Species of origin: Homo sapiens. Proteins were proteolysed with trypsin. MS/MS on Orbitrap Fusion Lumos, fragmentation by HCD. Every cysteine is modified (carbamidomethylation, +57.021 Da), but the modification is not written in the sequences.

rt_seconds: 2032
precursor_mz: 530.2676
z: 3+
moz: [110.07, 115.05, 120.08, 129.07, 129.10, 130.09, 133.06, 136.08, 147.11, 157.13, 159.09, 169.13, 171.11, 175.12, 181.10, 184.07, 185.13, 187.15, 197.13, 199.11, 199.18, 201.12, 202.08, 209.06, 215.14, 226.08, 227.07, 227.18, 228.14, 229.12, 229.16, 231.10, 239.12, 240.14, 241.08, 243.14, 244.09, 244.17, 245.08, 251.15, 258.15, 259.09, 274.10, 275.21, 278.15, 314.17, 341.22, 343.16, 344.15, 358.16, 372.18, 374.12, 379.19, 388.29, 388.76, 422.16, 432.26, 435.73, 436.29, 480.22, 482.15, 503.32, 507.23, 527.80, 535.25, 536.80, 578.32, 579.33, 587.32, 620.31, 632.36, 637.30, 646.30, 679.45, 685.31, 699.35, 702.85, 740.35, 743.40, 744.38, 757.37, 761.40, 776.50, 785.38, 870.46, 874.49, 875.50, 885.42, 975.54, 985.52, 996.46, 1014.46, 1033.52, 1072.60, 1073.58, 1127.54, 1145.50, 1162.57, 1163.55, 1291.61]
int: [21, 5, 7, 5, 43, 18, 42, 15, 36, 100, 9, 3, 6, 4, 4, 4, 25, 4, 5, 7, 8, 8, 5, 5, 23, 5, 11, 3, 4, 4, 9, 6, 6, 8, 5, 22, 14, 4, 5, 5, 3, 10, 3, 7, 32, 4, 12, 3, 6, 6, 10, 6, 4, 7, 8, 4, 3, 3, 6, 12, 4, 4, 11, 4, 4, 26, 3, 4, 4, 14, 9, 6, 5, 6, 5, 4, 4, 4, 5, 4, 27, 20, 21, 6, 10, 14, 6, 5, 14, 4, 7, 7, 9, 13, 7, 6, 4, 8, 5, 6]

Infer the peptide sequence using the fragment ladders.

The precursor at m/z 530.2676 with charge 3+ has a neutral mass of 1587.781 Da.

Starting from water plus a proton (19.018), the y series reads from the C-terminus:
y1 147.11: +128.09 = K
y2 275.21: +128.10 = K
y3 388.29: +113.08 = L/I
y4 503.32: +115.03 = D
y5 632.36: +129.04 = E
y6 761.40: +129.04 = E
y7 874.49: +113.09 = L/I
y8 975.54: +101.05 = T
y9 1072.60: +97.06 = P
How far from the last y ion to MH+? 516.19 = an open gap

From these steps alone: [516.19 Da]PTLEEDLKK. Each L may be isoleucine.

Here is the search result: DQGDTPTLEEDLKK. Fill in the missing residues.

516.19 Da is DQGDT, whose residues add up to 516.182.
The whole peptide comes to 1587.763 Da, against 1587.781 measured.

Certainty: 0.90
Ions assigned: y1-H2O = 129.10 | y1 = 147.11 | y9^2 = 536.80 | y6 = 761.40 | y1-NH3 = 130.09 | y7 = 874.49 | y8 = 975.54 | b2 = 244.09 | y9 = 1072.60 | b2-NH3 = 227.07 | internal LEE = 372.18 | y5 = 632.36 | y3 = 388.29 | y2 = 275.21 | internal EDL = 358.16 | internal EED = 374.12 | y6-H2O = 743.40 | internal PTLEED = 685.31 | b2-H2O = 226.08 | y6-NH3 = 744.38 | y4 = 503.32 | y10^2 = 587.32 | y9-H2O^2 = 527.80 | internal GDT = 274.10 | y10-H2O^2 = 578.32
Looks chimeric with: AIIEEYLHLNDMK/3 at m/z 530.28, with b2 = 185.13 | y2 = 278.15 | y4 = 507.23 | y5 = 620.31 | y6 = 757.37 | y7 = 870.46 | y8 = 1033.52 | y10 = 1291.61